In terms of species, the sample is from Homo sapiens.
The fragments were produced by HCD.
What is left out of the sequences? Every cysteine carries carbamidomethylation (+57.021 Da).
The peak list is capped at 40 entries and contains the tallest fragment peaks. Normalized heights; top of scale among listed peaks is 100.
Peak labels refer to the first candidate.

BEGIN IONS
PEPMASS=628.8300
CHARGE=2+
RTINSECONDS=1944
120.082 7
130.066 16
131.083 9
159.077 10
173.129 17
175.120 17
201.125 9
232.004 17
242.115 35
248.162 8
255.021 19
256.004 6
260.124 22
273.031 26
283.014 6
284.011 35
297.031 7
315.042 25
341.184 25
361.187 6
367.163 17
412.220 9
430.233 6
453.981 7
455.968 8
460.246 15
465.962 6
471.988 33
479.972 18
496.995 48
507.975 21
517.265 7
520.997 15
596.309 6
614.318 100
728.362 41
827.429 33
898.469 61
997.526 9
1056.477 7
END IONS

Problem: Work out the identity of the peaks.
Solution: y2+ +TK at 248.162 | y4+ +PD at 460.246 | y5+ +G at 517.265 | y6+ +P at 614.318 | y7+ +N at 728.362 | y8+ +V at 827.429 | y9+ +A at 898.469 | y10+ +V at 997.526 | b2+ +SA at 159.077 | b3+ +T at 260.124 | b5+ +VA at 430.233 | y6-H2O+ at 596.309 | b3-H2O+ at 242.115 | b4-H2O+ at 341.184 | b5-H2O+ at 412.220 | a2+ at 131.083 | int. TV-CO at 173.129 | int. TV at 201.125 | int. PGPD at 367.163

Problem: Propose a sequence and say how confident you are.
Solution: SATVAVNPGPDTK - 99%

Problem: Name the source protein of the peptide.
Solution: Beta-crystallin B1 (CRYBB1, P53674), residues 10 to 22.